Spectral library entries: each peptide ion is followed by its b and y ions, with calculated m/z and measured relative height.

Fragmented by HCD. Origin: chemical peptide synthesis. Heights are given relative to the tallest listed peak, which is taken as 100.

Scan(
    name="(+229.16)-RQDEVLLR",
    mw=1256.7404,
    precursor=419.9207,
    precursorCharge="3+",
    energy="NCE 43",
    msms=[(175.1190, 89, "y1"), (193.6393, 14, "b1 2+"), (257.6686, 7, "b2 2+"), (288.2030, 29, "y2"), (315.1821, 100, "b3 2+"), (379.7034, 81, "b4 2+"), (386.2713, 16, "b1"), (401.2871, 42, "y3"), (429.2375, 20, "b5 2+"), (485.7796, 7, "b6 2+"), (500.3555, 21, "y4"), (514.3299, 2, "b2"), (629.3981, 14, "y5"), (744.4250, 4, "y6"), (758.3994, 8, "b4"), (857.4678, 5, "b5"), (872.4836, 3, "y7")]
)

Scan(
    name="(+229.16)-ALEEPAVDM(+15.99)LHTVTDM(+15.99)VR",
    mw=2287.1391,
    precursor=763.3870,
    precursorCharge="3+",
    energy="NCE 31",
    msms=[(175.1190, 17, "y1"), (301.2073, 5, "b1"), (414.2914, 5, "b2"), (421.2228, 19, "y3"), (487.7398, 29, "y8 2+"), (536.2497, 4, "y4"), (543.3340, 15, "b3"), (617.7996, 6, "y10 2+"), (637.2974, 16, "y5"), (672.3766, 83, "b4"), (675.3130, 14, "y11 2+"), (724.8472, 4, "y12 2+"), (726.3737, 21, "b11 2+"), (736.3658, 100, "y6"), (776.8976, 26, "b12 2+"), (808.8922, 4, "y14 2+"), (837.4135, 66, "y7"), (840.4664, 43, "b6"), (934.4691, 19, "b15 2+"), (939.5349, 21, "b7"), (974.4724, 39, "y8"), (994.4768, 5, "y17 2+"), (1054.5618, 33, "b8"), (1087.5564, 5, "y9"), (1201.5972, 15, "b9"), (1314.6813, 20, "b10")]
)

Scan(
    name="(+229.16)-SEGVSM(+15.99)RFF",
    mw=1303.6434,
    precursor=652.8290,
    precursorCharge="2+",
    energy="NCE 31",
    msms=[(166.0863, 12, "y1"), (313.1547, 29, "y2"), (317.2022, 26, "b1"), (446.2448, 49, "b2"), (469.2558, 17, "y3"), (496.7552, 58, "b7 2+"), (503.2663, 24, "b3"), (570.2895, 19, "b8 2+"), (602.3347, 100, "b4"), (689.3668, 63, "b5"), (703.3232, 5, "y5"), (836.4022, 12, "b6"), (859.4131, 20, "y7"), (988.4557, 9, "y8")]
)

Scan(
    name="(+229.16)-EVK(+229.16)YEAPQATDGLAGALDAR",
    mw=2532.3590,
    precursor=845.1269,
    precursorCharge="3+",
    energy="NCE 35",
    msms=[(175.1190, 18, "y1"), (246.1561, 100, "y2"), (359.2128, 17, "b1"), (361.1830, 4, "y3"), (408.2732, 9, "b3 2+"), (458.2812, 10, "b2"), (474.2671, 2, "y4"), (489.8049, 10, "b4 2+"), (545.3042, 2, "y5"), (554.3262, 54, "b5 2+"), (589.8447, 34, "b6 2+"), (602.3256, 10, "y6"), (638.3711, 7, "b7 2+"), (673.3628, 13, "y7"), (678.3493, 2, "y14 2+"), (702.4004, 20, "b8 2+"), (737.9189, 9, "b9 2+"), (786.4468, 4, "y8"), (788.4427, 3, "b10 2+"), (815.5391, 7, "b3"), (843.4683, 47, "y9"), (845.9562, 26, "b11 2+"), (874.4670, 12, "b12 2+"), (931.0090, 3, "b13 2+"), (958.4952, 10, "y10"), (966.5276, 2, "b14 2+"), (978.6024, 6, "b4"), (995.0383, 2, "b15 2+"), (1030.5569, 1, "b16 2+"), (1059.5430, 13, "y11"), (1088.0840, 1, "y19 2+"), (1107.6450, 18, "b5"), (1130.5801, 13, "y12"), (1144.6123, 2, "b18 2+"), (1178.6821, 12, "b6"), (1180.1309, 2, "b19 2+"), (1258.6385, 4, "y13"), (1355.6914, 15, "y14"), (1403.7935, 2, "b8"), (1426.7285, 6, "y15"), (1555.7711, 1, "y16"), (1718.8344, 1, "y17")]
)

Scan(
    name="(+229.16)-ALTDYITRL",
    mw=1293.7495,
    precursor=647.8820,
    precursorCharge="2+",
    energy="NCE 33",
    msms=[(301.2073, 25, "b1"), (582.3347, 25, "b8 2+"), (630.3660, 100, "b4"), (665.3981, 75, "y5"), (793.4293, 25, "b5"), (906.5134, 12, "b6")]
)

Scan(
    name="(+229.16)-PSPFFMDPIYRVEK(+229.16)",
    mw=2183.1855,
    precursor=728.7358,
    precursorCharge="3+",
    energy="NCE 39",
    msms=[(376.2757, 14, "y1"), (414.2550, 10, "b2"), (462.2792, 2, "y5 2+"), (505.3183, 5, "y2"), (567.3477, 100, "y7 2+"), (604.3867, 6, "y3"), (658.3762, 5, "b4"), (763.9156, 1, "y10 2+"), (805.4446, 4, "b5"), (885.9761, 4, "y12 2+"), (936.4851, 2, "b6"), (1051.5120, 19, "b7"), (1133.6880, 4, "y7")]
)

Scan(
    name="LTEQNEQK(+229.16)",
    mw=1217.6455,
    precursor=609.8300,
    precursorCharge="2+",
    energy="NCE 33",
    msms=[(215.1390, 19, "b2"), (376.2757, 92, "y1"), (438.2429, 10, "y5 2+"), (502.7641, 10, "y6 2+"), (504.3343, 100, "y2"), (553.2880, 10, "y7 2+"), (633.3769, 56, "y3"), (747.4199, 76, "y4"), (875.4784, 20, "y5"), (1004.5210, 18, "y6")]
)